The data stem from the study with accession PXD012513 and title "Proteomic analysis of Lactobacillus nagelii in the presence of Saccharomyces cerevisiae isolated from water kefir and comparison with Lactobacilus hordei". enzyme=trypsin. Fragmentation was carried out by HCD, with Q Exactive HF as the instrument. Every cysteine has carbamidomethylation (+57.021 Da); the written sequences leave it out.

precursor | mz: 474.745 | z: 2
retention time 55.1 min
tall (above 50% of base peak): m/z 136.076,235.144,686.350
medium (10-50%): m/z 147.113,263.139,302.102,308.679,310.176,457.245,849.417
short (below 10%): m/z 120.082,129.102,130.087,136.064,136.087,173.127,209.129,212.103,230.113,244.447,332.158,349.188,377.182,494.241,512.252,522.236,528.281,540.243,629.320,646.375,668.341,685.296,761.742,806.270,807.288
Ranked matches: {"VYGTAFYK": "99%"}
Modifications: none | Explained intensity: 83% | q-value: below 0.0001 | Protein: Threonine--tRNA ligase (thrS, A0A3Q8C9X4) | Location: 216-223
Peak annotations: imm Y at 136.076 | y6 at 686.350 | a2 at 235.144 | y7 at 849.417 | y2 at 310.176 | y3 at 457.245 | b2 at 263.139 | y1 at 147.113 | y1-H2O at 129.102 | int. GTA-H2O at 212.103 | y6-H2O at 668.341 | int. GTAF at 377.182 | int. GTA at 230.113 | imm F at 120.082 | y1-NH3 at 130.087 | y4 at 528.281